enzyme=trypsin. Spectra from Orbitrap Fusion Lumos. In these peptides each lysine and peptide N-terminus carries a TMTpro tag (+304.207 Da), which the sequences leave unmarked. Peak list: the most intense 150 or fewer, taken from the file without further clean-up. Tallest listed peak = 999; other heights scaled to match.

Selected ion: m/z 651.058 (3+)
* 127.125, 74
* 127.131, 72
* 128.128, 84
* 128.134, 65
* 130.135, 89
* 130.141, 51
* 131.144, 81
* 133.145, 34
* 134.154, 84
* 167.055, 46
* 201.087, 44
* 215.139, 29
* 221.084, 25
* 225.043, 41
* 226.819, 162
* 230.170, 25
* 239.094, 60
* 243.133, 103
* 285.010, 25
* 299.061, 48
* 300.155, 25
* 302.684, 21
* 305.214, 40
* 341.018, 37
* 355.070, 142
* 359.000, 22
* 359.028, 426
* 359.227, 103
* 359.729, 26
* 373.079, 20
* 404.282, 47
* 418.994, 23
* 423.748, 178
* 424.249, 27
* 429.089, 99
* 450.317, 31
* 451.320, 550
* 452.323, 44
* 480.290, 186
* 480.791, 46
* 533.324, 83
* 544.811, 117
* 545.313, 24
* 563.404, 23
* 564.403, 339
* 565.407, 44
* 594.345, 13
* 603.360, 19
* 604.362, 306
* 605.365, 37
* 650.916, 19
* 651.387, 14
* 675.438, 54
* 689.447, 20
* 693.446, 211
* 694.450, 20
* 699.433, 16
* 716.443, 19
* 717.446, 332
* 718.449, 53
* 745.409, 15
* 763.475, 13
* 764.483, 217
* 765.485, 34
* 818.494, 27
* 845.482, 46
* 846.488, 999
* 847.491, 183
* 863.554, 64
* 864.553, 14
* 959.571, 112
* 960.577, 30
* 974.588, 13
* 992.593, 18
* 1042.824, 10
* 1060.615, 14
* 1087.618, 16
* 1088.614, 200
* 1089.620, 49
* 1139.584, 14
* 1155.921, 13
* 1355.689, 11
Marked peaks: 127.125 = reporter ion, 127.131 = reporter ion, 128.128 = reporter ion, 128.134 = reporter ion, 130.135 = reporter ion, 130.141 = reporter ion, 131.144 = reporter ion, 133.145 = reporter ion, 134.154 = reporter ion, 201.087 = internal-EA, 215.139 = internal-LE-CO, 243.133 = internal-LE, 300.155 = internal-EVA, 305.214 = whole tag, 404.282 = b1, 451.320 = y1, 452.323 = y1 13C, 533.324 = b2, 564.403 = y2, 565.407 = y2 13C, 604.362 = b3, 605.365 = b3 13C, 675.438 = y3-H2O, 689.447 = a4, 693.446 = y3, 694.450 = y3 13C, 699.433 = b4-H2O, 717.446 = b4, 718.449 = b4 13C, 764.483 = y4, 765.485 = y4 13C, 818.494 = a5, 846.488 = b5, 847.491 = b5 13C, 863.554 = y5, 864.553 = y5 13C, 959.571 = b6, 960.577 = b6 13C, 974.588 = y6-H2O, 992.593 = y6, 1060.615 = a7, 1088.614 = b7, 1089.620 = b7 13C
Potential peptides:
1. VEALEIEVAELK	0.99
Calculated mass: 1950.1534 Da
Intensity explained: 69%
Measured neutral mass: 1950.152 Da
Residues whose order the peaks leave open: none